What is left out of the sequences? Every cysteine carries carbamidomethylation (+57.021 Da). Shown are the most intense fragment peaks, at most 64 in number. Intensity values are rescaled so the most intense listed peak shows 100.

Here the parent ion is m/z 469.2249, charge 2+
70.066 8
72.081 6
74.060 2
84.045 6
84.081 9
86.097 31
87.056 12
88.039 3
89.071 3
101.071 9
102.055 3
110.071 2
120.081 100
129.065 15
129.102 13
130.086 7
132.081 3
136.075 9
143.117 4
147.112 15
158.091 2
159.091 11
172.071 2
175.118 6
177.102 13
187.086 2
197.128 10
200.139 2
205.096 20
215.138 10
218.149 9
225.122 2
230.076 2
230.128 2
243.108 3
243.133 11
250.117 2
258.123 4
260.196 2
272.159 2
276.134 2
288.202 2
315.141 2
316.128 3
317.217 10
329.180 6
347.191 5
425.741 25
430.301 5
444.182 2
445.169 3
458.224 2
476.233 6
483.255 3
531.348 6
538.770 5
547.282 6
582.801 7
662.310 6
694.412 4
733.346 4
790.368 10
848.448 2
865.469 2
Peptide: FGAWEEAK
Confidence: near certain, 99%
Elemental formula: C44H60N10O13; Calculated monoisotopic mass: 936.4341 Da
Annotated peaks: 147.11: y1, 218.15: y2, 347.19: y3, 476.23: y4, 662.31: y5, 733.35: y6, 790.37: y7, 205.10: b2, 276.13: b3, 129.10: y1-H2O, 130.09: y1-NH3, 200.14: y2-H2O, 329.18: y3-H2O, 458.22: y4-H2O, 187.09: b2-H2O, 258.12: b3-H2O, 177.10: a2, 315.14: int(GAW), 316.13: int(WE), 445.17: int(WEE), 84.05: immonium E-H2O, 84.08: immonium K-NH3, 102.06: immonium E, 120.08: immonium F, 159.09: immonium W
Another precursor seems to contribute: AGNYTLGLK (2+, m/z 468.76): 129.07: b2, 243.11: b3, 260.20: y2, 317.22: y3, 430.30: y4, 531.35: y5, 694.41: y6, 865.47: y8

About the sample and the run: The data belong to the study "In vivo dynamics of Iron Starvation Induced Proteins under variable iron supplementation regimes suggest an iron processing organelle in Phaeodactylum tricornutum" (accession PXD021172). The origin of the sample is Phaeodactylum tricornutum. Digestion was done with trypsin. Instrument used: Q Exactive Plus.